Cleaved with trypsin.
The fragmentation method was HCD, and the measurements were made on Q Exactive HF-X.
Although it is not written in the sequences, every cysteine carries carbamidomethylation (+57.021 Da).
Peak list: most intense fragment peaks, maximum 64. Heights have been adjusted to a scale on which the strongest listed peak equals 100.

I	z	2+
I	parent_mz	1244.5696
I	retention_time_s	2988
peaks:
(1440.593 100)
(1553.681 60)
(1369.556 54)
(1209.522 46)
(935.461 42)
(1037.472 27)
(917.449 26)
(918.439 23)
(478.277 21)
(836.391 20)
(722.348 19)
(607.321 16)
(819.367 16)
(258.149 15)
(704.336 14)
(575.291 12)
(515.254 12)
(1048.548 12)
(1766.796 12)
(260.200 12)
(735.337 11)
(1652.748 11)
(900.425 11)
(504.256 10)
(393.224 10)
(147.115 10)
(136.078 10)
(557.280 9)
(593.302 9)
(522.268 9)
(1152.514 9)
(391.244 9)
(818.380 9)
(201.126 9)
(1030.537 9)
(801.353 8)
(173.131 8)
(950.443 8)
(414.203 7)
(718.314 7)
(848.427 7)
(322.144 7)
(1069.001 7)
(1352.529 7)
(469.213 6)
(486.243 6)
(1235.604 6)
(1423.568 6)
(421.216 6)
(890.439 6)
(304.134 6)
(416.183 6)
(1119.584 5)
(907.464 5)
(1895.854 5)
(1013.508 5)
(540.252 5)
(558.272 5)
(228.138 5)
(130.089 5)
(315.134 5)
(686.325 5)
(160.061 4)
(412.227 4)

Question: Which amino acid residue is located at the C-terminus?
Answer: K = lysine.

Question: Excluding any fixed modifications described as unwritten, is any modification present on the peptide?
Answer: No, none.

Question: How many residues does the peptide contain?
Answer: It contains 23 residues.

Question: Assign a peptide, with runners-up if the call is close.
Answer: SLGYTAENVIACGDSNNDESMIK (0.99)

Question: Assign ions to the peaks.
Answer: y1-NH3 130.089 | imm(Y) 136.078 | y1 147.115 | a2 173.131 | b2 201.126 | b3 258.149 | y2 260.200 | internal GYT-H2O 304.134 | internal AEN 315.134 | internal GYT 322.144 | y3 391.244 | internal AENV 414.203 | internal TAEN 416.183 | b4 421.216 | y4 478.277 | b5-H2O 504.256 | b5 522.268 | b6-H2O 575.291 | b6 593.302 | y5 607.321 | b7-H2O 704.336 | b7 722.348 | b8-H2O 818.380 | b8-NH3 819.367 | b8 836.391 | a9 907.464 | b9-H2O 917.449 | b9-NH3 918.439 | b9 935.461 | y8 950.443 | b10-H2O 1030.537 | y9 1037.472 | b10 1048.548 | b11 1119.584 | y11 1209.522 | y12-NH3 1352.529 | y12 1369.556 | y13-NH3 1423.568 | y13 1440.593 | y14 1553.681 | b16 1652.748 | b17 1766.796 | y17 1895.854

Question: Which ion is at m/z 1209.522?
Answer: Identity of m/z 1209.522: y11 - the last 11 residues (GDSNNDESMIK), charge 1+.

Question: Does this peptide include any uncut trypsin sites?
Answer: No site was missed.

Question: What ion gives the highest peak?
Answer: m/z 1440.593 represents y13, namely the last 13 residues (ACGDSNNDESMIK), charge 1+.